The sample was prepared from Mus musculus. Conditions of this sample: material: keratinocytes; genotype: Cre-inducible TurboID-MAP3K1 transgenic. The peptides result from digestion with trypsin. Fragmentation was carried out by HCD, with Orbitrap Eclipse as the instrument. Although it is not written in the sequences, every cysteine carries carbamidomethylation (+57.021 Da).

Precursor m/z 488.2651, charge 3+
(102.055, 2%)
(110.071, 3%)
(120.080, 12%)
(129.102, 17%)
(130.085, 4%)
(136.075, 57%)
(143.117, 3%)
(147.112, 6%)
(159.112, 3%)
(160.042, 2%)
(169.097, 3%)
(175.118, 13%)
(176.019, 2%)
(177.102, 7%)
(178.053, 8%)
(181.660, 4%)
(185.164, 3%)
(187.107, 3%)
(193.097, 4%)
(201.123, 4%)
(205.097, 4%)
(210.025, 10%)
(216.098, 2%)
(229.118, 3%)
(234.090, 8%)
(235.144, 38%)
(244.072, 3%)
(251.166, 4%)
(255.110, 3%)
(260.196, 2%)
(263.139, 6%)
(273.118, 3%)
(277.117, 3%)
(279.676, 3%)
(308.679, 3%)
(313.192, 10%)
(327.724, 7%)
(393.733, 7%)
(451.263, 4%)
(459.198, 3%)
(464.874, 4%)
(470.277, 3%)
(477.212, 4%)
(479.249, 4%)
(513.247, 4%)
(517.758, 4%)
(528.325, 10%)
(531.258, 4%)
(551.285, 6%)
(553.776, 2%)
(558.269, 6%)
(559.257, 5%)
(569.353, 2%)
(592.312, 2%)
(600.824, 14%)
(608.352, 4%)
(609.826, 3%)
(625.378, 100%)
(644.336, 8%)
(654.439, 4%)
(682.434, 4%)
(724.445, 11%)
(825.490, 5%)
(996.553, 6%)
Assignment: YVGFGNTVPPQKR
Confidence: 0.99
Chemical formula: C67H103N19O18 | Precursor mass error: +0.4 ppm | Share of listed intensity explained: 63% | Source protein: ADP-ribosylation factor GTPase-activating protein 1 (Arfgap1, Q9EPJ9) | Residues: 183-195 | Neutral mass: 1461.773 Da | Stretches of unproven order: Y1-V2, G3-F4, P10-K12
Ions assigned: y5 = 625.378, imm(Y) = 136.075, a2 = 235.144, y11^2+ = 600.824, y1 = 175.118, imm(F) = 120.080, y6 = 724.445, y5^2+ = 313.192, y4 = 528.325, int. GF-CO = 177.102, b2 = 263.139, y9 = 996.553, y7 = 825.490, int. TV = 201.123, y5-NH3 = 608.352, int. PPQK = 451.263, int. GF = 205.097, y8^2+ = 470.277, int. GNT = 273.118, int. GNT-H2O = 255.110, int. NT = 216.098, y11-NH3^2+ = 592.312